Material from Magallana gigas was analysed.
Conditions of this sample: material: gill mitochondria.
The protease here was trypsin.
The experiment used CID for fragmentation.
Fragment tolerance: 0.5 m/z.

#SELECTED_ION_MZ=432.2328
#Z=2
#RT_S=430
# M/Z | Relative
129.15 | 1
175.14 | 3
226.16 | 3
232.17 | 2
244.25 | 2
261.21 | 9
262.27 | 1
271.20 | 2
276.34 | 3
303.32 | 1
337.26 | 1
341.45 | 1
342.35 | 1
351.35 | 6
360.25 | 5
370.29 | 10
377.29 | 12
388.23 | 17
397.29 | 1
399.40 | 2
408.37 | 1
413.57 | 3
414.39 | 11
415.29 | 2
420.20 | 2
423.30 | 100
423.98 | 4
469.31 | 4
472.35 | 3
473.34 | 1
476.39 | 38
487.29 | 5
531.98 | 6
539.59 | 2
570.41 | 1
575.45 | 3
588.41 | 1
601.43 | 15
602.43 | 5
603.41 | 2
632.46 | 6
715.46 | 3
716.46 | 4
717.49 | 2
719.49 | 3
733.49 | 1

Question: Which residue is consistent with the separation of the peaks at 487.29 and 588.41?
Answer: Delta = 101.12; match: threonine (T) (residue mass 101.05).

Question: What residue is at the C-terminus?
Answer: Arginine, written R.

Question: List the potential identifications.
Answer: SGSGVVTTR (confidence 0.99)

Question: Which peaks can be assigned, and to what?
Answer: 423.30 -> prec-H2O++, 476.39 -> y4+, 388.23 -> b5+, 377.29 -> y3+, 370.29 -> b5-H2O+, 261.21 -> a4+, 632.46 -> y6+, 487.29 -> b6+, 469.31 -> b6-H2O+, 575.45 -> y5+, 719.49 -> y7+, 276.34 -> y2+, 175.14 -> y1+, 588.41 -> b7+

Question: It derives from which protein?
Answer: 4-hydroxybutyrate coenzyme A transferase (CGI_10021542, K1RBG5), residues 408 to 416 (other genes whose proteins hold it: 1).

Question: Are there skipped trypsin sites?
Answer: None were missed.

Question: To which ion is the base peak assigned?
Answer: The ion observed at m/z 423.30 is prec-H2O++. It represents the whole peptide after loss of water.

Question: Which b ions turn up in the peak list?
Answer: b5, b6 and b7.